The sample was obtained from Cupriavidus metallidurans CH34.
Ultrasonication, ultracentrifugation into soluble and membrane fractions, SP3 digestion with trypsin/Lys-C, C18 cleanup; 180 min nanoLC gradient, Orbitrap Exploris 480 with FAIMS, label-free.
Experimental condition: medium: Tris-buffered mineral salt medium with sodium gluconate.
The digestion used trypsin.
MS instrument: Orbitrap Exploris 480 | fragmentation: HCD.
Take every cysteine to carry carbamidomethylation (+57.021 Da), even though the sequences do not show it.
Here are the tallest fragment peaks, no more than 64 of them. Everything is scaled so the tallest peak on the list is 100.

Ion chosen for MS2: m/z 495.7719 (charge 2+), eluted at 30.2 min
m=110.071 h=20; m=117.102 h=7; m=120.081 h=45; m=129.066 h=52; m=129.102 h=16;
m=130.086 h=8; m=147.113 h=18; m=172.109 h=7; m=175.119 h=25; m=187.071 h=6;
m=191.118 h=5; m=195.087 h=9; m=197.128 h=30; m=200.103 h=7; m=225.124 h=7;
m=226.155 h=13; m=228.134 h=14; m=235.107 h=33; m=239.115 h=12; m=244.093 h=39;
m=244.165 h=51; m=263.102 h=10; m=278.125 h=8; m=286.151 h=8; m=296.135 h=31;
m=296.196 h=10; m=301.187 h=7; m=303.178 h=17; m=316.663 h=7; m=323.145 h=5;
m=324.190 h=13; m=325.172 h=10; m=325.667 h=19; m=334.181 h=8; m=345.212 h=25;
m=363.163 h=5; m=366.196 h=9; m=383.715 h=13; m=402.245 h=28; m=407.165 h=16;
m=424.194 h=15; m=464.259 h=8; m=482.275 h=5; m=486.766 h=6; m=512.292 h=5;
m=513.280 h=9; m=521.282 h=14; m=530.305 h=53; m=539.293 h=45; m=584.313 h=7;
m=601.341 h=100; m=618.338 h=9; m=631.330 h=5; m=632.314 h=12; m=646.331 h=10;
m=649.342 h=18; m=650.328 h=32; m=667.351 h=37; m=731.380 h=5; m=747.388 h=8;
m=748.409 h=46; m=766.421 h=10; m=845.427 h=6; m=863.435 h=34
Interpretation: [-17.0265]-QLVQGHTPK
Chance of being right: 99%
Other possibilities: n/a
Precursor mass error: -0.2 ppm; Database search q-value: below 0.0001; Protein's organism: Cupriavidus metallidurans; Residues the ladder does not order: Q1-L2
Peak labels: y1 +K (147.113); y2 +P (244.165); y3 +T (345.212); y4 +H (482.275); y5 +G (539.293); y6 +Q (667.351); y6++ (334.181); y7 +V (766.421); y7++ (383.715); b2 +[-17.0265]-QL (225.124); b3 +V (324.190); b6 +QGH (646.331); b7 +T (747.388); y1-H2O (129.102); y1-NH3 (130.086); y2-H2O (226.155); y4-H2O (464.259); y5-H2O (521.282); y6-H2O (649.342); y6-NH3 (650.328); y6-H2O++ (325.172); y6-NH3++ (325.667); y7-H2O (748.409); a2 (197.128); a3 (296.196); a6 (618.338); prec-H2O++ (486.766); int(GH) (195.087); int(VQ) (228.134); int(HT) (239.115); int(GHT-H2O) (278.125); int(GHT) (296.135); int(QGH) (323.145); int(QGHT) (424.194); imm(H) (110.071)
Looks chimeric with: GADFAQVQR (2+), giving b2 (129.066); y1 (175.119); b3 (244.093); y2 (303.178); y3 (402.245); y4 (530.305); y5 (601.341); y7 (863.435)